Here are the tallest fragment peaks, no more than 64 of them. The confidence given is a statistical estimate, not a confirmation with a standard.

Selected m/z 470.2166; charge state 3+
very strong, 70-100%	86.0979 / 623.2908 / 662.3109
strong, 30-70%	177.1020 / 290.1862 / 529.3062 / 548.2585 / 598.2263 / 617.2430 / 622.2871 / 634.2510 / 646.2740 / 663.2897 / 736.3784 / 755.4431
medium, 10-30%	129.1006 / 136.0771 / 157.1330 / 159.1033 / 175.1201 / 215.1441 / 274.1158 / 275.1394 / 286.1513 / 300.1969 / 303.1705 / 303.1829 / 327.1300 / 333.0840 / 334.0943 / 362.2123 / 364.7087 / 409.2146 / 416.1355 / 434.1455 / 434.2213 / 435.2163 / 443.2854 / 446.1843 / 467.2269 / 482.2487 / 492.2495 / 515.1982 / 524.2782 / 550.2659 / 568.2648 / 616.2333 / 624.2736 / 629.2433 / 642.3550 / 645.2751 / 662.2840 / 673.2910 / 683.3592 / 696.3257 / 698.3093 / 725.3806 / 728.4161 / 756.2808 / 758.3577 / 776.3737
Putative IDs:
  LC(cam)GDTSLNNMQR | secure
Calculated mass: 1407.6235 Da
Precursor error: +3.2 ppm
Cleavages seen: 8 of 11
Protein's organism: Homo sapiens
Measured neutral mass: 1407.628 Da
Assignments: 86.0979 -> Imm-L/I | 175.1201 -> y1 | 286.1513 -> y2-NH3 | 303.1829 -> y2 | 434.2213 -> y3 | 482.2487 -> y8++ | 548.2585 -> y4 | 568.2648 -> y10++ | 616.2333 -> b6-H2O | 634.2510 -> b6 | 645.2751 -> y5-NH3 | 662.3109 -> y5 | 758.3577 -> y6-NH3

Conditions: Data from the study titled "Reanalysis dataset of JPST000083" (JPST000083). This sample is of Homo sapiens origin. Sample details: strain: 414C2 induced pluripotent stem cell line; material: cells. The digesting enzyme was trypsin. Acquired on TripleTOF 5600.